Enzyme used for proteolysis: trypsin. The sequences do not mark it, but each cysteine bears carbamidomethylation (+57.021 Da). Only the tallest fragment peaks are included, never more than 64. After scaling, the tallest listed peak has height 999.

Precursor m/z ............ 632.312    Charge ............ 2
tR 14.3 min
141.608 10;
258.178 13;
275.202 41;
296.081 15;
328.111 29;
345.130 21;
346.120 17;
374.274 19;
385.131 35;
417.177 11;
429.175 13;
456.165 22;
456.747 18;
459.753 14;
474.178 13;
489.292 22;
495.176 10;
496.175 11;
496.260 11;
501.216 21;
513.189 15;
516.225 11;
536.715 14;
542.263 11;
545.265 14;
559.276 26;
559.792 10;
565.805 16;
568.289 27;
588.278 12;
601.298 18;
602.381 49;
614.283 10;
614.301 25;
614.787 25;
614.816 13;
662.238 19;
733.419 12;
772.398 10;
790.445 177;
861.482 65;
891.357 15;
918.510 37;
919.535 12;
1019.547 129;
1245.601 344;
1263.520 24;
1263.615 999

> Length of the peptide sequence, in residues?
The peptide has 12 residues.

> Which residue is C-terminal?
Lysine, written K.

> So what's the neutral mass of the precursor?
1262.609 Da, from (m/z − 1.00728) × 2.

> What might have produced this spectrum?
1. EDTGAGMLDVKK	very strong

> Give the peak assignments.
1263.615 is prec, 790.445 is y_7, 1019.547 is y_10, 861.482 is y_8, 602.381 is y_5, 275.202 is y_2, 918.510 is y_9, 385.131 is b_4-H2O, 328.111 is b_3-H2O, 559.276 is y_11-NH3^2, 456.165 is b_5-H2O, 489.292 is y_4, 374.274 is y_3, 662.238 is b_7, 346.120 is b_3, 513.189 is b_6-H2O, 459.753 is y_9^2, 258.178 is y_2-NH3, 474.178 is b_5, 733.419 is y_6, 417.177 is internal GMLD

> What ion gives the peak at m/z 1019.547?
The peak at m/z 1019.547 is the ion y_10, which here means the last 10 residues (TGAGMLDVKK), charge 1+.

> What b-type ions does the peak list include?
b3, b5 and b7.

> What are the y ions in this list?
y2, y3, y4, y5, y6, y7, y8, y9 and y10.